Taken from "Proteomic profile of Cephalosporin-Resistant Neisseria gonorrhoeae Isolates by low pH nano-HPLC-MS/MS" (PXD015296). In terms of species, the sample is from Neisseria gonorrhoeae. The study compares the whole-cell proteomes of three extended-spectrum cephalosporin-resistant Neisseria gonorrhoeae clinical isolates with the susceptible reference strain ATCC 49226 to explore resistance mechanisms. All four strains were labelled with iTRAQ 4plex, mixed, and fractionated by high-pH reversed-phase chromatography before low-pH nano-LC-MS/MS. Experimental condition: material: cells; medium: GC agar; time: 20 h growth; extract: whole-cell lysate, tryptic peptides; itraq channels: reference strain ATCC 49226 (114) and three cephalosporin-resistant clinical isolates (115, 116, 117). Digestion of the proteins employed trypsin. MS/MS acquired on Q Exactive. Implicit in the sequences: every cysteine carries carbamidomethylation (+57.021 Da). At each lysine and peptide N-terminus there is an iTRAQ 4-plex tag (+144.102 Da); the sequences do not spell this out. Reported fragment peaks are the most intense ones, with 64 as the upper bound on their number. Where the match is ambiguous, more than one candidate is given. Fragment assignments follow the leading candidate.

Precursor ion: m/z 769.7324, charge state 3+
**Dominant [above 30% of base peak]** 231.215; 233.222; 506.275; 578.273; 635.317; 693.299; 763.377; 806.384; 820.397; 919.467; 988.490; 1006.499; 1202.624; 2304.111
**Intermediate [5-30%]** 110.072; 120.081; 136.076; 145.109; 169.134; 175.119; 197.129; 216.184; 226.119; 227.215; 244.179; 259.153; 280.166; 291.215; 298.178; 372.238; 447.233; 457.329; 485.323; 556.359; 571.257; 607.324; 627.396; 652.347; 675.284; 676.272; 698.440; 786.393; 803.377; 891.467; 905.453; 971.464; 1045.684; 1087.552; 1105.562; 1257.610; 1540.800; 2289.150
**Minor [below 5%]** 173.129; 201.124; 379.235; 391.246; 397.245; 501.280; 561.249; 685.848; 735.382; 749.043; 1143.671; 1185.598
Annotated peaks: {"120.081": "imm. F", "145.109": "whole tag", "169.134": "int(VP-CO)", "173.129": "int(VT-CO)", "175.119": "y1+", "197.129": "int(VP)", "201.124": "int(VT)", "216.184": "a1+", "244.179": "b1+", "280.166": "int(PVT-H2O)", "298.178": "int(PVT)", "391.246": "b2+", "397.245": "int(VPVT)", "447.233": "y4+", "506.275": "b3+", "561.249": "y5-NH3+", "578.273": "y5+", "607.324": "a4+", "635.317": "b4+", "675.284": "y6-H2O+", "676.272": "y6-NH3+", "693.299": "y6+", "735.382": "a5+", "763.377": "b5+", "803.377": "b6-NH3+", "806.384": "y7+", "820.397": "b6+", "891.467": "a7+", "905.453": "y8+", "919.467": "b7+", "988.490": "b8-H2O+", "1006.499": "b8+", "1087.552": "b9-H2O+", "1105.562": "b9+", "1185.598": "b10-NH3+", "1202.624": "b10+"}
What it could be:
#1 VFDEQGVSVPVTVLDMSANR	very likely
Modified residues: only the fixed ones | Formula: C97[13C]3H163N26[15N]O33S | Mass error: +2.4 ppm | Matched intensity: 70% | Bond coverage: 16 of 19 | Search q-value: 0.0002 | Measured neutral mass: 2306.175 Da